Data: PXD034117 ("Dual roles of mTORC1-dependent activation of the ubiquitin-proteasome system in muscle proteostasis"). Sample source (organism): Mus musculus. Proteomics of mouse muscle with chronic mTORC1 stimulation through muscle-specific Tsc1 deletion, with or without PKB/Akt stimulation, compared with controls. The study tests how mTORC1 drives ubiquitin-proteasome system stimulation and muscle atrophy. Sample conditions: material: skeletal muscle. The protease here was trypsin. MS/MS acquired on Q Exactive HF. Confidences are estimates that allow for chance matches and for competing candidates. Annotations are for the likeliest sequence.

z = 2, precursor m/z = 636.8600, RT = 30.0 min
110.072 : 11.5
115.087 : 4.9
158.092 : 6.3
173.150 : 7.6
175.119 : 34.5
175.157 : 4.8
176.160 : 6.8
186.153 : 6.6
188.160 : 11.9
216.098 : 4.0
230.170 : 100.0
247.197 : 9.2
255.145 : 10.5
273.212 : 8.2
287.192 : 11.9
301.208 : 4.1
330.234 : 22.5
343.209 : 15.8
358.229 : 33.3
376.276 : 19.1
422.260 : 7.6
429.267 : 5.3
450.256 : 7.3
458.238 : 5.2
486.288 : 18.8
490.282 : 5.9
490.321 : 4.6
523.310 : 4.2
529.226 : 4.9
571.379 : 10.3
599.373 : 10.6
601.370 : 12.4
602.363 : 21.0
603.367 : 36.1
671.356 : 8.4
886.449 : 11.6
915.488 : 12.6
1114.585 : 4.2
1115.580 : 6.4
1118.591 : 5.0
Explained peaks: 230.170 tag ion, 175.119 y1, 358.229 b1, 330.234 a1, 602.363 y5, 915.488 y8, 886.449 b6, 671.356 b4, 158.092 y1-NH3, 529.226 PTDTN internal
Suggested sequence: (+229.16)-QPTDTNVIR [0.99]
From protein: Tetratricopeptide repeat protein 9A (Ttc9, Q3V038); Species: Mus musculus